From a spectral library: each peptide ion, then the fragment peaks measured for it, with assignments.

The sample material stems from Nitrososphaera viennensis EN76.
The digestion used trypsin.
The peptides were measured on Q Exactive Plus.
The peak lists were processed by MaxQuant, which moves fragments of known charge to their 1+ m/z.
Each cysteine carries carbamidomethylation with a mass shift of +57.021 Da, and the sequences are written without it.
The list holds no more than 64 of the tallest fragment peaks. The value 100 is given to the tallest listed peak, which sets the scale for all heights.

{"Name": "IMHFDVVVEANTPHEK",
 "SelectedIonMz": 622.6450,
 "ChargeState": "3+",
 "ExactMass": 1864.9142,
 "peakList": [[129.103, 15, "y1-H2O"], [147.113, 9, "y1"], [157.097, 3], [169.097, 3], [169.134, 6], [171.149, 8, "internal VV-CO"], [172.115, 3], [175.120, 5], [185.092, 5], [199.145, 3, "internal VV"], [201.124, 12, "internal VE-CO"], [207.125, 5, "internal PH-CO"], [217.138, 26, "a2"], [219.132, 2], [229.119, 14, "internal VE"], [235.119, 22, "internal PH"], [238.119, 2], [256.131, 6, "b4-H2O++"], [258.144, 3, "y2-H2O"], [263.103, 2, "internal FD"], [267.109, 3, "internal HE"], [269.105, 5, "internal MH"], [276.154, 6, "y2"], [285.133, 5, "internal HF"], [327.166, 5], [362.171, 3, "internal FDV"], [364.162, 6, "internal PHE"], [382.194, 18, "b3"], [398.164, 2], [400.161, 9, "internal HFD"], [413.214, 15, "y3"], [416.181, 3], [444.257, 7], [492.256, 4, "y4-H2O"], [499.229, 10, "internal HFDV"], [510.267, 88, "y4"], [558.300, 3], [559.301, 6], [593.311, 5, "y5-H2O"], [598.298, 12], [611.316, 11, "y5"], [626.280, 4, "b5-H2O"], [630.272, 13], [644.287, 30, "b5"], [697.358, 6], [707.342, 3, "y6-H2O"], [708.338, 4, "y6-NH3"], [715.357, 5, "a6"], [725.356, 39, "y6"], [729.336, 11], [743.351, 100, "b6"], [778.385, 5, "y7-H2O"], [779.362, 5, "y7-NH3"], [796.394, 57, "y7"], [814.444, 11], [815.461, 5], [842.420, 84, "b7"], [901.494, 7], [907.425, 24, "y8-H2O"], [925.438, 62, "y8"], [941.496, 19, "b8"], [988.474, 2], [998.544, 27], [1024.506, 34, "y9"]]}
Posterior probability: 99%

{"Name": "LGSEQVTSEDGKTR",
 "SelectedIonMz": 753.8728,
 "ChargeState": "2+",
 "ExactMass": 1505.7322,
 "peakList": [[120.119, 4], [171.113, 4, "b2"], [238.560, 4], [240.135, 4, "b3-H2O"], [241.083, 4], [254.240, 4], [256.096, 4], [258.109, 5, "internal EQ"], [258.688, 7], [276.167, 13, "y2"], [277.878, 4], [345.139, 8, "internal SEQ"], [359.194, 6, "a4"], [387.187, 11, "b4"], [402.161, 7, "internal GSEQ"], [404.215, 5], [461.283, 24, "y4"], [515.245, 7, "b5"], [576.309, 7, "y5"], [614.318, 6, "b6"], [705.351, 7, "y6"], [792.386, 42, "y7"], [893.431, 100, "y8"], [992.496, 54, "y9"], [1103.531, 5, "y10-NH3"], [1120.555, 24, "y10"], [1506.734, 24, "p"]]}
Posterior probability: 99%

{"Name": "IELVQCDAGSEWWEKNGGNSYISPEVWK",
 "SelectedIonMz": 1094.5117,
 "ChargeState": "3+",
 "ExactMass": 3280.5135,
 "peakList": [[227.103, 4, "internal PE"], [228.134, 6, "internal VQ"], [243.134, 100, "b2"], [289.098, 1, "internal QC"], [314.135, 2, "internal SPE"], [316.166, 1, "y2-NH3"], [324.192, 1, "internal ELV-H2O"], [326.171, 4, "internal PEV"], [333.192, 19, "y2"], [341.219, 6, "internal LVQ"], [342.203, 5, "internal ELV"], [356.218, 73, "b3"], [386.114, 2], [387.098, 2], [404.124, 4, "internal QCD"], [413.198, 1], [427.293, 10, "a4"], [432.260, 9, "y3"], [455.288, 9, "b4"], [458.137, 2], [470.261, 3, "internal ELVQ"], [512.253, 1, "internal PEVW"], [515.159, 2], [583.347, 3, "b5"], [630.297, 1], [658.357, 37, "y5"], [713.222, 1], [745.389, 44, "y6"], [847.303, 1], [854.418, 2, "y15++"], [858.477, 8, "y7"], [859.467, 2], [921.435, 1], [934.339, 1], [1021.535, 5, "y8"], [1108.571, 7, "y9"], [1148.530, 2, "y19++"], [1177.045, 6, "y20++"], [1177.571, 6], [1204.072, 1, "y21-NH3++"], [1212.557, 6, "y21++"], [1218.563, 1], [1222.610, 1, "y10"], [1261.596, 1], [1279.627, 4, "y11"], [1336.661, 10, "y12"], [1341.600, 2, "y23-NH3++"], [1342.086, 3], [1350.103, 7, "y23++"], [1450.702, 15, "y13"], [1463.654, 4, "y25++"], [1561.745, 1, "y14-NH3"], [1578.796, 13, "y14"], [1707.835, 7, "y15"], [1893.911, 7, "y16"], [2079.959, 1], [2079.997, 5, "y17"], [2539.152, 11, "y22"], [2699.176, 20, "y23"], [2792.196, 4], [2809.228, 28, "y24-H2O"], [2827.250, 27, "y24"], [2926.337, 14, "y25"], [3039.419, 11, "y26"]]}
Posterior probability: 99%